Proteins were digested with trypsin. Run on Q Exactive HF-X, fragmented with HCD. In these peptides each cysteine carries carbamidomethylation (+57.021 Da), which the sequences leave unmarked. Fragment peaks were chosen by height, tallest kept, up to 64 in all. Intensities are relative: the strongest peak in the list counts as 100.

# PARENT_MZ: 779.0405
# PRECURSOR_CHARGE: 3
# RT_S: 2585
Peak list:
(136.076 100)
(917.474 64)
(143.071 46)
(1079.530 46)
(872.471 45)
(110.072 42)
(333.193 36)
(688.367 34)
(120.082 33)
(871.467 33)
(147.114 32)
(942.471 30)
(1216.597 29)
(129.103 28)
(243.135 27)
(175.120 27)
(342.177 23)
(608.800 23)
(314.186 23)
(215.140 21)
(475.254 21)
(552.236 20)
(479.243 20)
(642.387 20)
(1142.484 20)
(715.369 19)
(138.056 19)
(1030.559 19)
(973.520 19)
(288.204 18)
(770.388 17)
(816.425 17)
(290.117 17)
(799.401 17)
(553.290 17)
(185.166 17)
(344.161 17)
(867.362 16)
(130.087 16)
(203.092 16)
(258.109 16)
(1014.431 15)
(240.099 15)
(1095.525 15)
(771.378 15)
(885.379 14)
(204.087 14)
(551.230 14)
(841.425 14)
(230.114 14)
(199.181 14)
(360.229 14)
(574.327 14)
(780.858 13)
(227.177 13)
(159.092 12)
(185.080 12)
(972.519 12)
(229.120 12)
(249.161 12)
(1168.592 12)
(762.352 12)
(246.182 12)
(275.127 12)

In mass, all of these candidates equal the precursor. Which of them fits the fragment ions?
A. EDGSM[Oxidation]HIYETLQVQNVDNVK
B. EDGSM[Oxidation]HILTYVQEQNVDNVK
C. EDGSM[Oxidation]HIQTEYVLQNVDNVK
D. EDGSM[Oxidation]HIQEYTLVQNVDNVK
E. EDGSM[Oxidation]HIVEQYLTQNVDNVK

Choice E (EDGSM[Oxidation]HIVEQYLTQNVDNVK).

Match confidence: 0.99
Assigned peaks: immonium Y at 136.076; y8 at 917.474; immonium H at 110.072; y6 at 688.367; y1 at 147.114; y1-H2O at 129.103; int(QNV) at 342.177; y4 at 475.254; b10 at 1142.484; y9 at 1030.559; y7 at 816.425; y7-NH3 at 799.401; int(TQN) at 344.161; y1-NH3 at 130.087; b9 at 1014.431; b8 at 885.379; y3 at 360.229; y5 at 574.327; y2 at 246.182